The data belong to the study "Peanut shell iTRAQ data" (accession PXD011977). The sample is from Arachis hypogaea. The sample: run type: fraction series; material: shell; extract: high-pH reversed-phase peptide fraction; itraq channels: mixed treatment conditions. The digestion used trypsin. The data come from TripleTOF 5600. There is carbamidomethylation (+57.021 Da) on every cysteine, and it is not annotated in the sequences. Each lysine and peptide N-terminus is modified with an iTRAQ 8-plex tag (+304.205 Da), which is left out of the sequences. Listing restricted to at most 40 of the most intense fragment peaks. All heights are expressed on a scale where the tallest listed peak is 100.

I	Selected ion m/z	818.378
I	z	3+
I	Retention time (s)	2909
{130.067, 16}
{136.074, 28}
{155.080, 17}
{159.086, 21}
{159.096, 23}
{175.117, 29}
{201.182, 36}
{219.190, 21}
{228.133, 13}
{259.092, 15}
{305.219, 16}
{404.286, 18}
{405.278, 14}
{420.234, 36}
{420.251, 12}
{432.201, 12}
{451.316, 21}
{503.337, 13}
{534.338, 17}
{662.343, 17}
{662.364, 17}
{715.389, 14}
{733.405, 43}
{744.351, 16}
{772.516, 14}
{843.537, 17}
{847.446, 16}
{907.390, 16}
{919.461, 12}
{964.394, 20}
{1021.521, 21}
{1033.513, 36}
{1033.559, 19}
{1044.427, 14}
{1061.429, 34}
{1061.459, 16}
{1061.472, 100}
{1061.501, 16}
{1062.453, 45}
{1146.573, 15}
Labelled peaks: 175.117 -> y1, 907.390 -> y6, 1061.472 -> y8, 420.234 -> b1, 662.364 -> b3, 733.405 -> b4, 1033.513 -> b7, 1044.427 -> y8-NH3, 715.389 -> b4-H2O, 228.133 -> int GGL, 136.074 -> Imm-Y
Possible sequences:
#1 N(deam)LEAWGGLMDPGYNYYER: 0.80
#2 anything else: 0.20